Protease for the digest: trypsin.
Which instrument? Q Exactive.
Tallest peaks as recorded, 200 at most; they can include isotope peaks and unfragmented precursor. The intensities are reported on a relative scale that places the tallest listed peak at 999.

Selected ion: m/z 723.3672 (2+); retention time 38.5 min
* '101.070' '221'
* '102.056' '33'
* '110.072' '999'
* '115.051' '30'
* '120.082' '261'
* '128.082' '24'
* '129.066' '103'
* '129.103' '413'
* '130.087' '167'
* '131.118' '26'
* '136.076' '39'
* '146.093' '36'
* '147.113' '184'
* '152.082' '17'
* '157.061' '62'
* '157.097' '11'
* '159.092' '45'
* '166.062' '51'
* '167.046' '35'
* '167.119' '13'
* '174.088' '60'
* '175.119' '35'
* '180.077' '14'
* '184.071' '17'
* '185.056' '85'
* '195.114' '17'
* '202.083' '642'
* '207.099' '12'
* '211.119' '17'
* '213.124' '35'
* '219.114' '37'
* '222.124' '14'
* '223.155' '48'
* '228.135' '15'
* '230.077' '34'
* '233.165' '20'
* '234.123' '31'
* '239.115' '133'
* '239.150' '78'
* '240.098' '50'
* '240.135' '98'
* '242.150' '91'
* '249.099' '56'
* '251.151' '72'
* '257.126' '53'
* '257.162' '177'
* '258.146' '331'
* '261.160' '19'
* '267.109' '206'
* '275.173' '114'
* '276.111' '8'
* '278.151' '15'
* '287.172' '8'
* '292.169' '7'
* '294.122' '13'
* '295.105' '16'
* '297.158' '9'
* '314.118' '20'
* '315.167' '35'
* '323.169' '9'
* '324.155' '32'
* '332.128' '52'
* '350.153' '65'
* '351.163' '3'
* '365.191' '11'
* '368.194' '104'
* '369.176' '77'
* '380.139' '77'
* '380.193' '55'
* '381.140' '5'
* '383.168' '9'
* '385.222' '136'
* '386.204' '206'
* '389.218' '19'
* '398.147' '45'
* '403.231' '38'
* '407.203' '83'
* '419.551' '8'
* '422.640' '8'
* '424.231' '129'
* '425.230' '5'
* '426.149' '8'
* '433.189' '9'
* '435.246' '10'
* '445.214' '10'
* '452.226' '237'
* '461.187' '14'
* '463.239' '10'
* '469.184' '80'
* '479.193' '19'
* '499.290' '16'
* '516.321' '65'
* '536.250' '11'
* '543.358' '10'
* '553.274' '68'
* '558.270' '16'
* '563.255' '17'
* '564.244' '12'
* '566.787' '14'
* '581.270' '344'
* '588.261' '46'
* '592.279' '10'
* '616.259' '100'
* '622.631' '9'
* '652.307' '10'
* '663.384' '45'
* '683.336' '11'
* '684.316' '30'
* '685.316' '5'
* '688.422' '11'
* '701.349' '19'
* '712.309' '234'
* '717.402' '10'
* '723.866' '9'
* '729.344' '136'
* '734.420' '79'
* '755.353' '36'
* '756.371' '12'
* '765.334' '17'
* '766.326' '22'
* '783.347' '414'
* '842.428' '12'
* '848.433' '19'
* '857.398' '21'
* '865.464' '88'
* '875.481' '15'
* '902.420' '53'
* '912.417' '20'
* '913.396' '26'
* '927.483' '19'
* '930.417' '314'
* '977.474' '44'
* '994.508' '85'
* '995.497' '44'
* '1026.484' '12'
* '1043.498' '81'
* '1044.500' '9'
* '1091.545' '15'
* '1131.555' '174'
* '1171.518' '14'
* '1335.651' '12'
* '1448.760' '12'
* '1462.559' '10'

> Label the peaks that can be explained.
ion	m/z
immonium H	110.072
b2	202.083
b7	783.347
y1-H2O	129.103
b5	581.270
y2-NH3	258.146
b8	930.417
immonium F	120.082
b4	452.226
b6	712.309
internal HE	267.109
y3-NH3	386.204
y1	147.113
y2-H2O	257.162
y9	1131.555
y1-NH3	130.087
y3-H2O	385.222
internal HE-CO	239.115
a4	424.231
y2	275.173
internal LQ	242.150
y7	865.464
b2-NH3	185.056
y8	994.508
b9	1043.498
y6	734.420
internal IH	251.151
a5	553.274
y4	516.321
internal MAF	350.153
a2	174.088
internal HE-H2O	249.099
internal IHE	380.193
internal QQ	257.126
a8	902.420
internal EMA	332.128
internal IH-CO	223.155
y5	663.384
y8-NH3	977.474
y3	403.231
internal AF	219.114
a7	755.353
b3	315.167
immonium E	102.056
a6	684.316
b8-NH3	913.396
b7-NH3	766.326
internal EMA-H2O	314.118
internal FL-CO	233.165
internal FLQ	389.218
internal FL	261.160
y7-NH3	848.433
b7-H2O	765.334
b5-H2O	563.255
b2-H2O	184.071
y4-NH3	499.290
internal NI	228.135
b5-NH3	564.244
b9-NH3	1026.484
y6-NH3	717.402
internal MAFL	463.239
b9 isotope	1044.500
b3-H2O	297.158
b7-H2O++	383.168
a3	287.172
a6 isotope	685.316
a4 isotope	425.230

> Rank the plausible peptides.
- SNIHEMAFLQQK (confidence 0.99)

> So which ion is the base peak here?
The ion observed at m/z 110.072 is immonium H. It represents the immonium ion of histidine.

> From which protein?
8-amino-7-ketopelargonate synthase (HMPREF9195_00876, A0AA87NRD8, Treponema medium), residues 2 to 13.

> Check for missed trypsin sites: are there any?
None.